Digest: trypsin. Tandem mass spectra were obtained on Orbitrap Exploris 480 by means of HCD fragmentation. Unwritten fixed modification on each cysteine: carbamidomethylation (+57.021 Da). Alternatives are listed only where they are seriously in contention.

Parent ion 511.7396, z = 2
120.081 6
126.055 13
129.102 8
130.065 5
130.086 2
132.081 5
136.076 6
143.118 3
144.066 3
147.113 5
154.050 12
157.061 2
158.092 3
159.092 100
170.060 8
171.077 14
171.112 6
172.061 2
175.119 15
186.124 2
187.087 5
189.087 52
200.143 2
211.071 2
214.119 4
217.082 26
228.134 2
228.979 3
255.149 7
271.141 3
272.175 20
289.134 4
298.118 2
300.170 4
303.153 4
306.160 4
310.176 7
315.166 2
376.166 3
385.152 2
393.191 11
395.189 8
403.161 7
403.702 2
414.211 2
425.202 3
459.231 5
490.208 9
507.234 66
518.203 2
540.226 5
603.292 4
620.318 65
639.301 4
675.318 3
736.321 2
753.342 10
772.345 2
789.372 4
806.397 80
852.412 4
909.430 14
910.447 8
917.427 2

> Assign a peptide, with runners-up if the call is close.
{"SEWINSMR": "99%"}

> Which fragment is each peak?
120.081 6 unassigned
126.055 13 unassigned
129.102 8 unassigned
130.065 5 unassigned
130.086 2 unassigned
132.081 5 unassigned
136.076 6 unassigned
143.118 3 unassigned
144.066 3 unassigned
147.113 5 unassigned
154.050 12 unassigned
157.061 2 unassigned
158.092 3 y1-NH3
159.092 100 immonium W
170.060 8 unassigned
171.077 14 unassigned
171.112 6 unassigned
172.061 2 unassigned
175.119 15 y1
186.124 2 unassigned
187.087 5 unassigned
189.087 52 a2
200.143 2 unassigned
211.071 2 unassigned
214.119 4 unassigned
217.082 26 b2
228.134 2 int(IN)
228.979 3 unassigned
255.149 7 unassigned
271.141 3 unassigned
272.175 20 int(WI-CO)
289.134 4 y2-NH3
298.118 2 unassigned
300.170 4 int(WI)
303.153 4 unassigned
306.160 4 y2
310.176 7 unassigned
315.166 2 int(INS)
376.166 3 y3-NH3
385.152 2 b3-H2O
393.191 11 y3
395.189 8 y6-NH3++
403.161 7 b3
403.702 2 y6++
414.211 2 int(WIN)
425.202 3 unassigned
459.231 5 unassigned
490.208 9 y4-NH3
507.234 66 y4
518.203 2 unassigned
540.226 5 unassigned
603.292 4 y5-NH3
620.318 65 y5
639.301 4 unassigned
675.318 3 unassigned
736.321 2 unassigned
753.342 10 unassigned
772.345 2 unassigned
789.372 4 y6-NH3
806.397 80 y6
852.412 4 unassigned
909.430 14 unassigned
910.447 8 unassigned
917.427 2 y7-H2O
Probable second peptide in the scan: IGVNVDDYK (2+, m/z 511.76): y1 147.113, b2 171.112, y2 310.176, y3 425.202, y4 540.226, y5 639.301, y6 753.342, y7 852.412, y8 909.430